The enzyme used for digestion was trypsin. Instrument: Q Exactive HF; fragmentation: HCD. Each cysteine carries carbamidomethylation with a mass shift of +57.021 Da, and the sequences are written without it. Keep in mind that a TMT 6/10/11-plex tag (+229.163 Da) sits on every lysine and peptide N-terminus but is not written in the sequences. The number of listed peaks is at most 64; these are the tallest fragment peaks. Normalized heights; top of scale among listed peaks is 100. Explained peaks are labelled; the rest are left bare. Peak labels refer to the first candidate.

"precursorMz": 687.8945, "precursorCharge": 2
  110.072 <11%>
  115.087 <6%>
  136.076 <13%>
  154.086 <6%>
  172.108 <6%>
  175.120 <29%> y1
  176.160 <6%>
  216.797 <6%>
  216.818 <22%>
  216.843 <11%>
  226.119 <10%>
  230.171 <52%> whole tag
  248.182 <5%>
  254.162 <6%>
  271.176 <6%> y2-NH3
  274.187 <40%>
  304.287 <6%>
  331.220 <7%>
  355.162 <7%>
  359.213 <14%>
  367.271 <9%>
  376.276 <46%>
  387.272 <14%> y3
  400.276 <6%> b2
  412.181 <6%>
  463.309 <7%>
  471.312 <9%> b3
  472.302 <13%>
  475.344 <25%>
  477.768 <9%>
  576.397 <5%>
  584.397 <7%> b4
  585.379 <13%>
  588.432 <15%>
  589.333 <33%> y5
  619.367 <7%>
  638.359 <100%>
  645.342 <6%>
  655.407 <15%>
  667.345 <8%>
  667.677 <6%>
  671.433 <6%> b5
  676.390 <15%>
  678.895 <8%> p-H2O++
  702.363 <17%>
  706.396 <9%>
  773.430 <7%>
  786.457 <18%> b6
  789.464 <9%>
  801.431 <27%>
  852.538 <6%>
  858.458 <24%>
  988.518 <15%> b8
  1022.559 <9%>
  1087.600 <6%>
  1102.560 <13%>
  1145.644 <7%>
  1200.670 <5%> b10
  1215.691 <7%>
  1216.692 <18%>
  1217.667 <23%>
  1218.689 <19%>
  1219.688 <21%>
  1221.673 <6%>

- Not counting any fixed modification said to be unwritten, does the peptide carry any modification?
  Affirmative: deamidation on N6.

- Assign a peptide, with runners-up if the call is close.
  GLALSN(deam)SDVIR, 99%

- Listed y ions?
  y1, y3 and y5.

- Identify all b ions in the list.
  b2, b3, b4, b5, b6, b8 and b10.

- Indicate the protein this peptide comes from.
  Ubiquitin carboxyl-terminal hydrolase (Uchl5, A0ABK0LGX9), residues 130 to 140.

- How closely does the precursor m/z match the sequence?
  A theoretical m/z of 687.8931 puts the error at +2.0 ppm.